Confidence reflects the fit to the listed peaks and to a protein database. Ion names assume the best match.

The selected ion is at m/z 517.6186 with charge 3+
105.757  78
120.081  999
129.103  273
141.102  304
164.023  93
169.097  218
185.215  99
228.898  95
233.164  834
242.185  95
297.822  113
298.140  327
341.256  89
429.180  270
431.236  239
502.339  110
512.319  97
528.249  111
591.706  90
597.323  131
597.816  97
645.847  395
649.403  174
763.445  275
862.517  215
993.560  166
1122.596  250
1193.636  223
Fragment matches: y4 (502.34), y5 (649.40), y6 (763.45), y7 (862.52), y8 (993.56), y9 (1122.60), y10 (1193.64), y10++ (597.32), y11++ (645.85), y1-H2O (129.10), a2 (233.16), internal PA-CO (141.10), internal PA (169.10), internal IK (242.19), internal PAE (298.14), internal PAEM (429.18), internal PAEMV (528.25), imm. F (120.08)
Call: FLPAEMVNFNIKK
Confidence: confident
Mods: none; Calculated mass: 1549.8327 Da; Mass error: +0.8 ppm; Intensity explained: 83%; Bond coverage: 8 of 12; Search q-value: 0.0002; Species: Eubacterium maltosivorans; Measured neutral mass: 1549.834 Da

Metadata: The analysed material came from Eubacterium maltosivorans. Sample details: material: cells; medium: basal medium with 2.5 g/L peptone and 2.5 g/L yeast extract; time: late exponential phase. Digestion: trypsin. Recorded with HCD fragmentation (instrument: Orbitrap Exploris 480).